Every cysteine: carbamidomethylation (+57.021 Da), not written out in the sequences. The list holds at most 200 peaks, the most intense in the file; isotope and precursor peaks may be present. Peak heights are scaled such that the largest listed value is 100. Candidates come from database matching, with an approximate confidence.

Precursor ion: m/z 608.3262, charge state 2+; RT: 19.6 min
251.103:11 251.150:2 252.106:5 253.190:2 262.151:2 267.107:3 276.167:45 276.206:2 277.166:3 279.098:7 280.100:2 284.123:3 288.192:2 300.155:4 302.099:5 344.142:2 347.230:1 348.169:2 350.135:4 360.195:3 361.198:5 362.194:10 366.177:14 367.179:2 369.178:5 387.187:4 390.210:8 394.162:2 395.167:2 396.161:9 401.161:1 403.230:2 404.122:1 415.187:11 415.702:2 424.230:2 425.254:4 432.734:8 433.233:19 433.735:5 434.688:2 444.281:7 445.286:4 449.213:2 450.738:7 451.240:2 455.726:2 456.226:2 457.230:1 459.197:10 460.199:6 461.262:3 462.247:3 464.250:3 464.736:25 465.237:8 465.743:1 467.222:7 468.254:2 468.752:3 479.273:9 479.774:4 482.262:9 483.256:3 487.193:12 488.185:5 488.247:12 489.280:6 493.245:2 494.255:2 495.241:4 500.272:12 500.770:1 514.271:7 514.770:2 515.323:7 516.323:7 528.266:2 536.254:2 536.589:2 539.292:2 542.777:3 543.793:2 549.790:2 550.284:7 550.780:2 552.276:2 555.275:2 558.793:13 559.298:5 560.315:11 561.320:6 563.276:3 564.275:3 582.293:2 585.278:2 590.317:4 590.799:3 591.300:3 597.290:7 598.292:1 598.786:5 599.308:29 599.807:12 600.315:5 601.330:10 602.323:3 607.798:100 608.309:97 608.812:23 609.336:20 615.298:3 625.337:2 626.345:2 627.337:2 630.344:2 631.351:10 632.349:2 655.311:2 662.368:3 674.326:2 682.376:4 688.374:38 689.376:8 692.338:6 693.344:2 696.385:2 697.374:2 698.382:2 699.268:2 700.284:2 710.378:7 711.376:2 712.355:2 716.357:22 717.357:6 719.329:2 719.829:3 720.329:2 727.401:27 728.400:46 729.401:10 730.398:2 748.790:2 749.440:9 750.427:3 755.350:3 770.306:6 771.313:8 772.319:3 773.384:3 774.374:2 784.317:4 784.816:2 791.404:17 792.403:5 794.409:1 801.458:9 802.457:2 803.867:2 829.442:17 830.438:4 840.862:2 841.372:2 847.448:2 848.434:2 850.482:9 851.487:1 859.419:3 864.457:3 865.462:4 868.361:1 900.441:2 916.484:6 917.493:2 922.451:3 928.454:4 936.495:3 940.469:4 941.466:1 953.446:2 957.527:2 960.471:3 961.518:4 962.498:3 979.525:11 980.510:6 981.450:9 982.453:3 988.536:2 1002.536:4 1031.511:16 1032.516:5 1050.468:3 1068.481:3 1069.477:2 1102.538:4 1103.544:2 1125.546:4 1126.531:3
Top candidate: LADDLGAAVGASR, probability 90%
Mods: none; Molecular formula: C50H86N16O19; Precursor mass error: +10.1 ppm; Share of listed intensity explained: 13%; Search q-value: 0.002; Protein's organism: Myxococcus xanthus; Neutral mass: 1214.638 Da; Stretches of unproven order: L1-A2, G10-A11, S12-R13
Fragment matches: 262.151: y2; 300.155: b3; 387.187: a4; 390.210: y4; 415.187: b4; 489.280: y5; 500.272: a5; 528.266: b5; 542.777: y12-H2O++; 560.315: y6; 561.320: y6 isotope; 631.351: y7; 632.349: y7 isotope; 688.374: y8; 689.376: y8 isotope; 801.458: y9; 802.457: y9 isotope; 916.484: y10; 917.493: y10 isotope; 1031.511: y11; 1032.516: y11 isotope

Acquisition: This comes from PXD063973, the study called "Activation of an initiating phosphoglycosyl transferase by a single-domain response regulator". Species: Myxococcus xanthus DK 1622. Sample details: strain: DK1622 background; material: cells. The sample was digested using trypsin. The spectra come from Orbitrap Exploris 480, and fragmentation was by HCD.